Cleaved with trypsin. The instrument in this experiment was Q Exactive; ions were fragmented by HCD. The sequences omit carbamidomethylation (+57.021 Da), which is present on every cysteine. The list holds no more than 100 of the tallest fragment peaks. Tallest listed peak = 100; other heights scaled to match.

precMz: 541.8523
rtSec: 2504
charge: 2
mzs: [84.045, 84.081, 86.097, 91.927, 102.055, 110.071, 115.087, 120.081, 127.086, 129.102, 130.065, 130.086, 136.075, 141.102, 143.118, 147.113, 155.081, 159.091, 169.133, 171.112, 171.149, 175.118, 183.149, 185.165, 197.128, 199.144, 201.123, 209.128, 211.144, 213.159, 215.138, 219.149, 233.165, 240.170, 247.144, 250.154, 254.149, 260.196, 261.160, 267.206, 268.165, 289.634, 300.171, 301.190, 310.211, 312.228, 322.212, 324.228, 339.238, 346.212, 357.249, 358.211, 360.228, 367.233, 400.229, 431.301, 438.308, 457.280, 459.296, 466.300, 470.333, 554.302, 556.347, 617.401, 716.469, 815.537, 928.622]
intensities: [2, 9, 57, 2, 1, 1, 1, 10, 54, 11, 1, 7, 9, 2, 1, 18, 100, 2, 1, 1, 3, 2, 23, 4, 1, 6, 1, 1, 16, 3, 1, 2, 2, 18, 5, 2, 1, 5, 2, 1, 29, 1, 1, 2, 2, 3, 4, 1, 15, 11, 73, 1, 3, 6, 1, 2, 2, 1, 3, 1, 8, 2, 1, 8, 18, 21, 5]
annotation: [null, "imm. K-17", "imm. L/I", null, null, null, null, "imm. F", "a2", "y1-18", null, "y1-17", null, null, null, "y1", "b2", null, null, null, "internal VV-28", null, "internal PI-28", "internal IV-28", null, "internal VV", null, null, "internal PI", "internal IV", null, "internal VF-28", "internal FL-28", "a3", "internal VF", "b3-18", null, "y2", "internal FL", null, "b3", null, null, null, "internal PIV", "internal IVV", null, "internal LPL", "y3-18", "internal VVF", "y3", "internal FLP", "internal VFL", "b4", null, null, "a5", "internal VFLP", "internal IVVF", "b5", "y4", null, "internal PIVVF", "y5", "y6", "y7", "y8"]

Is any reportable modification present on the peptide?
No, none to report.

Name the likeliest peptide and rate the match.
GPIVVFLPLK [99%]

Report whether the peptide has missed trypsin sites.
None were missed.

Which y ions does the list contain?
y1, y2, y3, y4, y5, y6, y7 and y8.

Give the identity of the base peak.
The peak at m/z 155.081 belongs to b2, i.e. the first 2 residues (GP), charge 1+.